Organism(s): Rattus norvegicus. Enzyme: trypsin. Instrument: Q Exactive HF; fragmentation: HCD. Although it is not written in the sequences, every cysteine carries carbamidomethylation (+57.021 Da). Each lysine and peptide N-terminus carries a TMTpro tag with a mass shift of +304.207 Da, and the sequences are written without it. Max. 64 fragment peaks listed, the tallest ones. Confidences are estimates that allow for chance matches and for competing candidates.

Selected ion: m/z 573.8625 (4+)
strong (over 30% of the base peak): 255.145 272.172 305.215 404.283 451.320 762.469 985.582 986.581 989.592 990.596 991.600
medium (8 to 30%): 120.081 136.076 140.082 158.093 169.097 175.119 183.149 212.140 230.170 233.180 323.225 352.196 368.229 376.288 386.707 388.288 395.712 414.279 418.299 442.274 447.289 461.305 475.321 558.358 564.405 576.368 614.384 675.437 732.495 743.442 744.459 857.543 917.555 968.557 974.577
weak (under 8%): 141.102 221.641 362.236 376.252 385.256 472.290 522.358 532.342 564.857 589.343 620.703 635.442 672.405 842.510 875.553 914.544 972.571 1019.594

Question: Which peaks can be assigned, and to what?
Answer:
- y1, 451.320
- y2, 564.405
- y3, 635.442
- y4, 732.495
- b1, 442.274
- b1++, 221.641
- b2, 589.343
- b3++, 352.196
- b4++, 395.712
- y11-NH3++, 917.555
- b4-H2O++, 386.707
- a1, 414.279
- immonium F, 120.081
- whole tag, 305.215

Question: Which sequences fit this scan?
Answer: HFNSQKPIPAIK
ID confidence: 90%

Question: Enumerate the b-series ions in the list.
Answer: b1, b2, b3 and b4.

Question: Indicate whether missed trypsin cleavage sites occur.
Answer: No missed sites.

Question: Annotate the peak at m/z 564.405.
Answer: m/z: 564.405 | Ion: y2 | Description: the last 2 residues (IK), charge 1+